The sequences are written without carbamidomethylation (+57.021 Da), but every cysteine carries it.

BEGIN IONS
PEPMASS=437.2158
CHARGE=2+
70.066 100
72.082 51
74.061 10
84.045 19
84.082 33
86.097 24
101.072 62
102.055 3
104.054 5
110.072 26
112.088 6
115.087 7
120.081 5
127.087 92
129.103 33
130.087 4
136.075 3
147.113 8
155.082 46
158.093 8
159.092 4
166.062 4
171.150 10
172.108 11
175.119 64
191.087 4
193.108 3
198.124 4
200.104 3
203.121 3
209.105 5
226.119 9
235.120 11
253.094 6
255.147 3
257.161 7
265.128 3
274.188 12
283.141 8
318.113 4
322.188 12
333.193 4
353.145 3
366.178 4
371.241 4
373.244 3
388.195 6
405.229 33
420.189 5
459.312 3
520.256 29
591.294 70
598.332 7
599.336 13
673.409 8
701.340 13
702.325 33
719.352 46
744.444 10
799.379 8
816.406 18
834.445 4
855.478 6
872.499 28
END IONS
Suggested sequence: GPQADMVR - 0.99
PTMs: none; Precursor error: -0.4 ppm; Share of listed intensity explained: 70%; Bond coverage: 7 of 7; Observed mass: 872.417 Da; Order not fixed by the main ion series: none
Peaks accounted for: 70.066 = imm. P | 127.087 = a2 | 591.294 = y5 | 175.119 = y1 | 101.072 = imm. Q | 72.082 = imm. V | 155.082 = b2 | 719.352 = y6 | 405.229 = y3 | 702.325 = y6-NH3 | 520.256 = y4 | 84.045 = imm. Q-NH3 | 816.406 = y7 | 701.340 = y6-H2O | 274.188 = y2 | 172.108 = int. QA-CO | 226.119 = int. PQ | 158.093 = y1-NH3 | 799.379 = y7-NH3 | 283.141 = b3 | 257.161 = y2-NH3 | 112.088 = imm. R-NH3 | 104.054 = imm. M | 318.113 = int. ADM | 198.124 = int. PQ-CO | 255.147 = a3 | 265.128 = b3-H2O | 200.104 = int. QA

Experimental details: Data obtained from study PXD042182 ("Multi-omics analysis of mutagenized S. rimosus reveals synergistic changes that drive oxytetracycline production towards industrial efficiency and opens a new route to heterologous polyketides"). The specimen is from Streptomyces rimosus subsp. rimosus. Multi-omics comparison of wild-type Streptomyces rimosus with a classical-mutagenesis oxytetracycline hyperproducer, and a derivative in which the oxytetracycline cluster was deleted, grown in mannitol minimal medium. Label-free proteomes were taken during the oxytetracycline production phase (24 h) in biological triplicates. The runs here are MaxQuant peak-list partitions that each contain spectra from all samples. Sample conditions: material: cells. Protein cleavage by trypsin. Tandem mass spectra were obtained on Q Exactive HF. Processing: isotope clusters collapsed and converted to charge 1; other peaks left as measured.